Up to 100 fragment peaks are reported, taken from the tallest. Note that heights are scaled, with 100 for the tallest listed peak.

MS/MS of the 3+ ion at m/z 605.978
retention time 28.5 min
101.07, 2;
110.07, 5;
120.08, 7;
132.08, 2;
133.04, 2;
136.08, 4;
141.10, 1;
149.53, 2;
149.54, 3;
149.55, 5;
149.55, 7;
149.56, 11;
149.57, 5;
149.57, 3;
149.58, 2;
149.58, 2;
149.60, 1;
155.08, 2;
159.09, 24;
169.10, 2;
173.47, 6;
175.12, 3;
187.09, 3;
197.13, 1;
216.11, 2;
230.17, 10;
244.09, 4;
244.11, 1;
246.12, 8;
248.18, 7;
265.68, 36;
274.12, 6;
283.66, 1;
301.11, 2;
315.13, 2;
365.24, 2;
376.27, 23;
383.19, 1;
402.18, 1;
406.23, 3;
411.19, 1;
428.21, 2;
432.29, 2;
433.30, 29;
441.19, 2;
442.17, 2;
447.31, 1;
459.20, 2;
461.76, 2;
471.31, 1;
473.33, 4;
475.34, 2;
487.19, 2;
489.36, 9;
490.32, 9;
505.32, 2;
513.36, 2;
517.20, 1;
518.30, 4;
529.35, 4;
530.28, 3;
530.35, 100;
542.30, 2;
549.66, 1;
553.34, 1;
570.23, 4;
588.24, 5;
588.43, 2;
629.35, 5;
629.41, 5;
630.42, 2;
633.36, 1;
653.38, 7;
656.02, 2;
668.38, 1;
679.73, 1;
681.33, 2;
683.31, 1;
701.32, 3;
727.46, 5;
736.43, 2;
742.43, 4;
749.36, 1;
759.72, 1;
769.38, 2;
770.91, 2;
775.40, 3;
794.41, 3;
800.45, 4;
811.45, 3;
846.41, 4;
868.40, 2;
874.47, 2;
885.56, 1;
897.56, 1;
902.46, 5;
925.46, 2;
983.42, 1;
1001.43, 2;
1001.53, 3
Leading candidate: SWQDAIQDGWVPGK(+229.16) [almost certain, 99%]
Explained intensity: 55% | Bonds covered: 9 of 13 | From protein: Ketol-acid reductoisomerase, mitochondrial (CTHT_0051680, G0SDG3) | Organism: Chaetomium thermophilum | Precursor neutral mass: 1814.912 Da
Explained peaks: {"imm(Q)": 101.07, "internal PG": 155.08, "imm(W)": 159.09, "internal VP": 197.13, "internal GW-CO": 216.11, "cleaved tag": 230.17, "internal QD": 244.09, "internal GW": 244.11, "a(2)": 246.12, "y(3)++": 265.68, "b(2)": 274.12, "internal QDG": 301.11, "internal QDA": 315.13, "y(1)": 376.27, "b(3)": 402.18, "internal QDAI": 428.21, "y(2)": 433.30, "internal QDGW": 487.19, "b(4)": 517.20, "y(3)": 530.35, "b(5)-H2O": 570.23, "b(5)": 588.24, "b(6)-H2O": 683.31, "b(6)": 701.32, "b(9)-H2O": 983.42, "b(9)": 1001.43}

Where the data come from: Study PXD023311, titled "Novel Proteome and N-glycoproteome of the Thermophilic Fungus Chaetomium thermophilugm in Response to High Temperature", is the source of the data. Sample origin: Thermochaetoides thermophila. Sample conditions: strain: CGMCC 3.17990; material: mycelium; medium: CCM medium; time: 3 days growth; temperature: 30, 50 and 55 °C mixed in one TMT set; fraction: 15. Digested with trypsin. Spectra were acquired by HCD fragmentation; the instrument was Q Exactive Plus.